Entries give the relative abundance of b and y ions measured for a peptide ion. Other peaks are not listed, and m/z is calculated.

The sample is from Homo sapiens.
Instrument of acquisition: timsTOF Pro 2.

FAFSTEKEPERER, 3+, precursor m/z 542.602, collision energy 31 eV
343.683|26 = y5²⁺
366.181|13 = b3
408.204|12 = y6²⁺
460.263|16 = y3
472.251|26 = y7²⁺
536.773|23 = y8²⁺
587.297|35 = y9²⁺
630.813|53 = y10²⁺
686.358|20 = y5
704.347|54 = y11²⁺
739.865|100 = y12²⁺
815.401|14 = y6
943.496|18 = y7
1322.638|12 = b11

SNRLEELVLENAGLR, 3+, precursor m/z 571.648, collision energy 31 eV
345.224|45 = y3
358.183|100 = b3
416.262|49 = y4
659.347|63 = y6
729.353|57 = b6
772.431|62 = y7
842.437|37 = b7
941.505|63 = b8

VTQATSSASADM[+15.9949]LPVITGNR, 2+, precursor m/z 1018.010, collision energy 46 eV
447.231|84 = y4
588.299|100 = b6
756.436|31 = y7
833.400|64 = b9
869.520|52 = y8
1019.464|57 = b11
1289.652|26 = y12
1447.721|30 = y14

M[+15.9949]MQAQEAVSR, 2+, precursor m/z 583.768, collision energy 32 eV
262.151|78 = y2
407.142|40 = b3
432.257|63 = y4
561.299|16 = y5
606.237|100 = b5
689.358|60 = y6
760.395|45 = y7
888.453|65 = y8
1019.494|37 = y9

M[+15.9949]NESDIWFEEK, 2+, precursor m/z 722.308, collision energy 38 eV
405.198|30 = y3
478.160|54 = b4
593.187|100 = b5
706.271|30 = b6
738.346|12 = y5
851.430|11 = y6
966.457|27 = y7
1053.489|35 = y8

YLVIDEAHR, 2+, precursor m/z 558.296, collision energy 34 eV
277.155|54 = b2
312.178|15 = y2
376.223|23 = b3
383.215|25 = y3
512.258|15 = y4
627.284|58 = y5
740.369|94 = y6
804.414|12 = b7
839.437|100 = y7
952.521|19 = y8

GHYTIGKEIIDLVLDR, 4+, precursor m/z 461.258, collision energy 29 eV
290.146|59 = y2
358.151|55 = b3
403.230|100 = y3
443.725|77 = b8²⁺
459.199|80 = b4
502.298|65 = y4
572.283|59 = b5
615.382|81 = y5
730.409|87 = y6
886.442|59 = b8
999.526|49 = b9

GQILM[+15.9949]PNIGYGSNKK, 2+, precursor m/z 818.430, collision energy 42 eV
299.171|43 = b3
412.255|29 = b4
533.304|44 = y5
559.291|40 = b5
696.367|100 = y6
753.389|84 = y7
770.387|46 = b7
866.473|35 = y8
883.471|46 = b8
980.516|35 = y9
1077.569|51 = y10
1224.604|7 = y11
1337.688|32 = y12

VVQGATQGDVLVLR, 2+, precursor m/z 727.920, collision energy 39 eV
288.203|41 = y2
327.203|31 = b3
384.224|53 = b4
387.271|76 = y3
455.261|30 = b5
500.355|46 = y4
556.309|34 = b6
599.424|30 = y5
684.367|24 = b7
714.451|32 = y6
771.472|100 = y7
856.416|23 = b9
899.531|34 = y8
955.484|6 = b10
1000.579|65 = y9
1068.568|19 = b11
1071.616|46 = y10
1128.637|36 = y11
1256.696|46 = y12

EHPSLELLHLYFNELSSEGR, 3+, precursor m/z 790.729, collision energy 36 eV
528.777|100 = b9²⁺
891.417|53 = y8
1038.485|35 = y9
1052.539|70 = y18²⁺
1201.548|43 = y10
1314.632|42 = y11

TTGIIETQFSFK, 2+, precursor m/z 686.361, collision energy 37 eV
260.124|35 = b3
381.213|78 = y3
486.292|27 = b5
528.282|56 = y4
656.340|46 = y5
757.388|41 = y6
844.441|35 = b8
886.430|44 = y7
999.515|100 = y8
1112.599|40 = y9
1169.620|25 = y10

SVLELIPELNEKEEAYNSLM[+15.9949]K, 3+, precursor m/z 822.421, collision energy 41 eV
294.148|31 = y2
429.234|27 = b4
494.264|81 = y4
542.318|84 = b5
608.307|72 = y5
655.403|35 = b6
679.319|49 = y11²⁺
736.340|42 = y12²⁺
752.455|8 = b7
771.371|47 = y6
792.882|67 = y13²⁺
842.408|42 = y7
857.404|92 = y14²⁺
905.930|73 = y15²⁺
962.472|60 = y16²⁺
971.450|29 = y8
1019.014|100 = y17²⁺
1083.535|39 = y18²⁺
1140.077|33 = y19²⁺
1228.588|67 = y10
1357.630|27 = y11
1471.673|23 = y12